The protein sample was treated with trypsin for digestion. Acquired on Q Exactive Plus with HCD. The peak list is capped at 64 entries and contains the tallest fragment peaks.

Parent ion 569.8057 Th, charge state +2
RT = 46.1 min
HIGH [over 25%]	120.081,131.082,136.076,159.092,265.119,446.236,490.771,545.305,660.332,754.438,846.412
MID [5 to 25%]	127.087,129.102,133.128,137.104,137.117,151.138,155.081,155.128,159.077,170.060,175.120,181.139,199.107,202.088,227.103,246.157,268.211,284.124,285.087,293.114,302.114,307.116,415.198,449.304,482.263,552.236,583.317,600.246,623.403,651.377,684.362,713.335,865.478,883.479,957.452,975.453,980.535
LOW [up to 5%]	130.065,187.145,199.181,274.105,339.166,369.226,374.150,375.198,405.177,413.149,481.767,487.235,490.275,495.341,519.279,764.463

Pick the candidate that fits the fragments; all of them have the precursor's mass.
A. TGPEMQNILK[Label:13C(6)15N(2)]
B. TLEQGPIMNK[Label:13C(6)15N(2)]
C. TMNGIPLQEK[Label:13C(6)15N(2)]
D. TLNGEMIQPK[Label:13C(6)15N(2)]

TGPEMQNILK[Label:13C(6)15N(2)], labeled A.

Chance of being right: 99%
Identified fragments:
m/z 131.08: a2
m/z 137.12: y1-18
m/z 155.13: y1
m/z 159.08: b2
m/z 268.21: y2
m/z 284.12: internal GPE
m/z 374.15: internal MQN
m/z 481.77: y8-18(2+)
m/z 482.26: y8-17(2+)
m/z 487.24: internal MQNI
m/z 490.77: y8(2+)
m/z 495.34: y4
m/z 519.28: y9(2+)
m/z 600.25: internal PEMQN
m/z 623.40: y5
m/z 754.44: y6
m/z 865.48: y7-18
m/z 883.48: y7
m/z 980.54: y8